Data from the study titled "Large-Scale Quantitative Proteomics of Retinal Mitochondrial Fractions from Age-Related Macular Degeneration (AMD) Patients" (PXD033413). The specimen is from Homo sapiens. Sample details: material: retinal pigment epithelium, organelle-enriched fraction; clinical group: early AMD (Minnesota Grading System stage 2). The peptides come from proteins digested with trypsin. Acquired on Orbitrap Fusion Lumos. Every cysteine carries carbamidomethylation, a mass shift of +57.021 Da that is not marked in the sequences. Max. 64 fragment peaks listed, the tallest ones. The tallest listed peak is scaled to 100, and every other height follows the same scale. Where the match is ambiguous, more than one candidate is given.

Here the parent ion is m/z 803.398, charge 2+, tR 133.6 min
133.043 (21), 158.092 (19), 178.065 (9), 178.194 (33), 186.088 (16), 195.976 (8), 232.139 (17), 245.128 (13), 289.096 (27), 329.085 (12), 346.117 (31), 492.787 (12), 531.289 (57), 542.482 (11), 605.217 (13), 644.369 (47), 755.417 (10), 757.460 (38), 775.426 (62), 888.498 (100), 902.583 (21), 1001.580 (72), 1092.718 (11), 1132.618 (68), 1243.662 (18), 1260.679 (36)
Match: NACQMLMILGLEGR, probability 99%
Explained intensity: 77%; Backbone bonds with an ion: 9 of 13; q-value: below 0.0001; Protein's organism: Homo sapiens; Precursor neutral mass: 1604.781 Da; Residues whose order the peaks leave open: N1-A2, G10-E12, G13-R14
Peak assignments:
- y2 +GR, 232.14
- y5 +GLE, 531.29
- y6 +L, 644.37
- y7 +I, 757.46
- y8 +M, 888.50
- y9 +L, 1001.58
- y10 +M, 1132.62
- y11 +Q, 1260.68
- b2 +NA, 186.09
- b3 +C, 346.12
- b5 +QM, 605.22
- y9-NH3^2+, 492.79
- y11-NH3, 1243.66
- b3-NH3, 329.09
- a2, 158.09
- int(CQ), 289.10
- C(cam) immonium, 133.04